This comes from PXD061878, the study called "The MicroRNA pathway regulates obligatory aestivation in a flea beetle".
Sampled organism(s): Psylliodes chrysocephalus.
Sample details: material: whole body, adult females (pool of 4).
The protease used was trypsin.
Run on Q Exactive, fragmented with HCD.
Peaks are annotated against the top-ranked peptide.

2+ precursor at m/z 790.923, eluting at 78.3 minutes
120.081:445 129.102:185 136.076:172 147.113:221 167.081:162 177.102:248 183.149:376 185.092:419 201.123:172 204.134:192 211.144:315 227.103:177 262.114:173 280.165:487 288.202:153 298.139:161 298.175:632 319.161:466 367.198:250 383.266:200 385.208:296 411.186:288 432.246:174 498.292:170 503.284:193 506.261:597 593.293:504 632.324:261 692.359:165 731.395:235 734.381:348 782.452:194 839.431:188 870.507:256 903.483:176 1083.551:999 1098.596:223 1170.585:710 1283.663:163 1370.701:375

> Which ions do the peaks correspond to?
1083.551 -> y9, 1170.585 -> y10, 298.175 -> b3, 506.261 -> y4, 593.293 -> y5, 280.165 -> b3-H2O, 120.081 -> imm F, 185.092 -> internal PS, 183.149 -> a2, 1370.701 -> y12, 734.381 -> y13++, 211.144 -> b2, 385.208 -> internal PSIS, 147.113 -> y1, 839.431 -> y7, 129.102 -> y1-H2O, 201.123 -> internal SI, 498.292 -> b5, 692.359 -> y6, 1283.663 -> y11, 167.081 -> internal PS-H2O

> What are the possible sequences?
1. LPSISPFFVSPFDK - firm, 99%

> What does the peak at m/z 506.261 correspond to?
Peak at m/z 506.261, assigned y4: the last 4 residues (PFDK), charge 1+.

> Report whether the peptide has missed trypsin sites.
There are none.

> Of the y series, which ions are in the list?
y1, y4, y5, y6, y7, y9, y10, y11, y12 and y13.

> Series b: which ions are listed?
b2, b3 and b5.